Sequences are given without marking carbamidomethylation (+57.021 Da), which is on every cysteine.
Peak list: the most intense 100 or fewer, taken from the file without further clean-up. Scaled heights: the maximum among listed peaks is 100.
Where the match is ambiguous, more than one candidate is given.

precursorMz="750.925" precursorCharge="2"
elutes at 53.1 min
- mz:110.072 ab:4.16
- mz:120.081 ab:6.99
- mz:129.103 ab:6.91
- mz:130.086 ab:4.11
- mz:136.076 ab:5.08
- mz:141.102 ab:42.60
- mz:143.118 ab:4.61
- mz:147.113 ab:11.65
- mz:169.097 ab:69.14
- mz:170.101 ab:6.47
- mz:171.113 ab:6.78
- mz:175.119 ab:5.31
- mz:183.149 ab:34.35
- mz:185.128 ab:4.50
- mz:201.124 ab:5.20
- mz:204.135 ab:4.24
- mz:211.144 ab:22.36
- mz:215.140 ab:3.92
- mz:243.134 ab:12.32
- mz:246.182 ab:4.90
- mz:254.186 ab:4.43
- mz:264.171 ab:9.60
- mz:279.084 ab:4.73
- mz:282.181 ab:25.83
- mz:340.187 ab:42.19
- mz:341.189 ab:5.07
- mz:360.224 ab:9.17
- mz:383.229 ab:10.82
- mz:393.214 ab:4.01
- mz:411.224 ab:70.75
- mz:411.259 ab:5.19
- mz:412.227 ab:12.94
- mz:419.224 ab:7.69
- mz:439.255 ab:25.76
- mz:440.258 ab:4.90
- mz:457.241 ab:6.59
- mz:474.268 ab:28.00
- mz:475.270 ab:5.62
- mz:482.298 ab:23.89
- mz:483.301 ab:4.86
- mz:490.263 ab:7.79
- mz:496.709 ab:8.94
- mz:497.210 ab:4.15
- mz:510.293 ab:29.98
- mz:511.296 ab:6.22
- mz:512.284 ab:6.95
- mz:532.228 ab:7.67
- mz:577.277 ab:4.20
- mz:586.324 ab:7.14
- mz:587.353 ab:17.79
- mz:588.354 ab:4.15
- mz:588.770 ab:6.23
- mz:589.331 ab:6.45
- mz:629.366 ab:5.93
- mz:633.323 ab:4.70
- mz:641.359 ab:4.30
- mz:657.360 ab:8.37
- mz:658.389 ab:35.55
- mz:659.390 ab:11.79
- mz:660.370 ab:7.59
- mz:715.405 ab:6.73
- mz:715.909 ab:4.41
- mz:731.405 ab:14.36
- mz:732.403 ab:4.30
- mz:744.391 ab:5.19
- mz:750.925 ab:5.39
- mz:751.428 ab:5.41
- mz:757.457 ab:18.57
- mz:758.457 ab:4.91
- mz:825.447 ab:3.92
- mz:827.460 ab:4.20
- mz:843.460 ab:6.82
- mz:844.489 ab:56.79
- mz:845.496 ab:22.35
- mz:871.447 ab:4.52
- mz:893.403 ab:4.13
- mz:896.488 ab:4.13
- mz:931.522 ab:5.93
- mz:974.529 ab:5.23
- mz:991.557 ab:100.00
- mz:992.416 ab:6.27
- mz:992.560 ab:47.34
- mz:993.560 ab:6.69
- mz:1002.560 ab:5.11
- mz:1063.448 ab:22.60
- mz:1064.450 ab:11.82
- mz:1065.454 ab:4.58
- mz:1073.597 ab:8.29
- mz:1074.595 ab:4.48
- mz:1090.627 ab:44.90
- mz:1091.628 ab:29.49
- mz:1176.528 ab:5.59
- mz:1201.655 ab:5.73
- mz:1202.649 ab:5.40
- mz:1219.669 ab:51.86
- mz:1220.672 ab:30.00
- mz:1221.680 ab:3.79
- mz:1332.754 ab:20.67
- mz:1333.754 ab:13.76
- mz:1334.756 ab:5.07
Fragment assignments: imm F (120.081), y1-H2O (129.103), y1-NH3 (130.086), a2 (141.102), int. VA-CO (143.118), y1 (147.113), b2 (169.097), b2 13C (170.101), int. VA (171.113), int. PI-CO (183.149), int. AI (185.128), int. PI (211.144), int. IE-CO (215.140), int. IE (243.134), y2 (246.182), a3 (254.186), b3-H2O (264.171), b3 (282.181), int. PIE (340.187), int. PIE 13C (341.189), y3 (360.224), a4 (383.229), b4-H2O (393.214), b4 (411.224), b4 13C (412.227), int. PIEV (439.255), int. PIEV 13C (440.258), y4-NH3 (457.241), y4 (474.268), y4 13C (475.270), a5 (482.298), a5 13C (483.301), b5 (510.293), b5 13C (511.296), int. PIEVF (586.324), y5 (587.353), y5 13C (588.354), a6 (629.366), y6-NH3 (641.359), b6 (657.360), y6 (658.389), y6 13C (659.390), y13^2 (715.405), y13^2 13C (715.909), b7 (744.391), parent^2 (750.925), parent^2 13C (751.428), y7 (757.457), y7 13C (758.457), b8-H2O (825.447), y8-NH3 (827.460), b8 (843.460), y8 (844.489), y8 13C (845.496), b9-H2O (896.488), y9-NH3 (974.529), y9 (991.557), y9 13C (992.560), y9 13C2 (993.560), y10-NH3 (1073.597), y10-NH3 13C (1074.595), y10 (1090.627), y10 13C (1091.628), y11-H2O (1201.655), y11-H2O 13C (1202.649), y11 (1219.669), y11 13C (1220.672), y11 13C2 (1221.680), y12 (1332.754), y12 13C (1333.754), y12 13C2 (1334.756)
Call: APIEVFSVAINNVK (99%)
PTMs: none | Theoretical neutral mass: 1499.8348 Da | Cleavages seen: 13 of 13 | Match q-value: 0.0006 | Observed mass: 1499.835 Da | Order not shown by the fragments: none

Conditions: The sample was prepared from Cupriavidus necator H16. Recorded for this sample: strain: H16 (DSM 428); genome: GCA_000009285.2; material: whole cells; setting: chemostat steady state; medium: minimal medium, ammonium limitation (fructose carbon source); dilution rate: 0.25 per hour. Enzyme used for proteolysis: trypsin. Mass spectrometer Q Exactive HF, fragmentation HCD.